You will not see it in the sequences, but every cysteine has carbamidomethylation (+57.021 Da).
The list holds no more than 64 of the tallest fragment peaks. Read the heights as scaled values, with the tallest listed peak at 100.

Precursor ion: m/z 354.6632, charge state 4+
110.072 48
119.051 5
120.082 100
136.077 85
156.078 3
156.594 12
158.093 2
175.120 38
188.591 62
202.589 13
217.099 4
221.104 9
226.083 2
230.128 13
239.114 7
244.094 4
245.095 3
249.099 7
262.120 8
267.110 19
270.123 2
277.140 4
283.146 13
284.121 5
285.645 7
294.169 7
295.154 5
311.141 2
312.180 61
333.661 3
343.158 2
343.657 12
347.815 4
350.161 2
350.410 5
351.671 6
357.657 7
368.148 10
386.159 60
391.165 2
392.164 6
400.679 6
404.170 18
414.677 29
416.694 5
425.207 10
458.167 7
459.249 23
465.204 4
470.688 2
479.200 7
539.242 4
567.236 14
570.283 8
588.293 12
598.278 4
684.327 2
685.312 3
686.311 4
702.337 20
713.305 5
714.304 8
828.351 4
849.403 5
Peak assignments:
  175.120 y1
  312.180 y2
  156.594 y2²⁺
  459.249 y3
  230.128 y3²⁺
  588.293 y4
  702.337 y5
  351.671 y5²⁺
  849.403 y6
  425.207 y6²⁺
  267.110 b2
  404.170 b3
  202.589 b3²⁺
  567.236 b4
  284.121 b4²⁺
  714.304 b5
  357.657 b5²⁺
  828.351 b6
  414.677 b6²⁺
  479.200 b7²⁺
  158.093 y1-NH3
  294.169 y2-H2O
  295.154 y2-NH3
  570.283 y4-H2O
  685.312 y5-NH3
  343.158 y5-NH3²⁺
  416.694 y6-NH3²⁺
  249.099 b2-H2O
  386.159 b3-H2O
  470.688 b7-NH3²⁺
  239.114 a2
  539.242 a4
  686.311 a5
  350.161 prec-H2O⁴⁺
  350.410 prec-NH3⁴⁺
  244.094 int NQ[Deamidated]
  262.120 int FN
  283.146 int YF-CO
  311.141 int YF
  391.165 int FNQ[Deamidated]
  110.072 imm(H)
  120.082 imm(F)
  136.077 imm(Y)
Candidate: HEHYFNQ[Deamidated]FHR
Reliability: very high
Mods: deamidation on Q7 | Formula: C65H82N20O17 | Precursor mass error: +4.9 ppm | Protein match: Calreticulin-3 (CALR3, Q96L12) | Species: Homo sapiens

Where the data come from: Sample species: Homo sapiens. Proteolysis was carried out with trypsin. Fragmentation method: HCD.